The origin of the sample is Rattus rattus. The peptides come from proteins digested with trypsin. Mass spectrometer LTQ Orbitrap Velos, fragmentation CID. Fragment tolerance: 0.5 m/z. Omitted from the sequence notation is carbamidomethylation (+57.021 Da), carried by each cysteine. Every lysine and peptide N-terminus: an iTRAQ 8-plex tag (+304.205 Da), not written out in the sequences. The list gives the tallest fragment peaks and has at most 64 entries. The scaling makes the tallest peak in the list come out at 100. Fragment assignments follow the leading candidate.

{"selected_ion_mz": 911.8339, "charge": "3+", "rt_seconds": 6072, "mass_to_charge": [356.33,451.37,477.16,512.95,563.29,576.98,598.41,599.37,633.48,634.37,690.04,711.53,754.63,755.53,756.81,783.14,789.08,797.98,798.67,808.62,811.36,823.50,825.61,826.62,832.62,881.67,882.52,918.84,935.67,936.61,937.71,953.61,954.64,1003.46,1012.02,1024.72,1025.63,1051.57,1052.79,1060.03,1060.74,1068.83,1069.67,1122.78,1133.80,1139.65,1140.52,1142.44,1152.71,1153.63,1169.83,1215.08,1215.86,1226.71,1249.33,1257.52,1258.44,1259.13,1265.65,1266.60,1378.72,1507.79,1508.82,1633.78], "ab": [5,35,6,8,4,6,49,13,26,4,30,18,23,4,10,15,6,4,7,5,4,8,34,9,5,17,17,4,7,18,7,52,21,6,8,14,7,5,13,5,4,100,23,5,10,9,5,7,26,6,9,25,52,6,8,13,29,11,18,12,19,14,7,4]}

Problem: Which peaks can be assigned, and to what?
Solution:
451.37  y(1)
598.41  y(2)
711.53  y(3)
356.33  y(3)^2+
825.61  y(4)
1052.79  y(6)
1139.65  y(7)
1226.71  y(8)
811.36  b(4)
882.52  b(5)
1024.72  b(7)
512.95  b(7)^2+
1152.71  b(8)
1265.65  b(9)
633.48  b(9)^2+
1378.72  b(10)
690.04  b(10)^2+
1507.79  b(11)
754.63  b(11)^2+
797.98  b(12)^2+
1012.02  b(16)^2+
1068.83  b(17)^2+
1142.44  b(18)^2+
808.62  y(4)-17
936.61  y(5)-17
1122.78  y(7)-17
789.08  b(12)-18^2+
832.62  b(13)-18^2+
953.61  y(5) or b(6)
599.37  y(2) isotope
826.62  y(4) isotope
937.71  y(5)-17 isotope
1025.63  b(7) isotope
1140.52  y(7) isotope
1153.63  b(8) isotope
1266.60  b(9) isotope
1508.82  b(11) isotope

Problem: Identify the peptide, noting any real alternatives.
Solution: TFEEAAAQLLESSVQNLFK (0.99)

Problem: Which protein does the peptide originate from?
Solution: General transcription factor IIIC subunit 4 (Gtf3c4, A0A8I6AGY8, Rattus norvegicus), residues 513 to 531.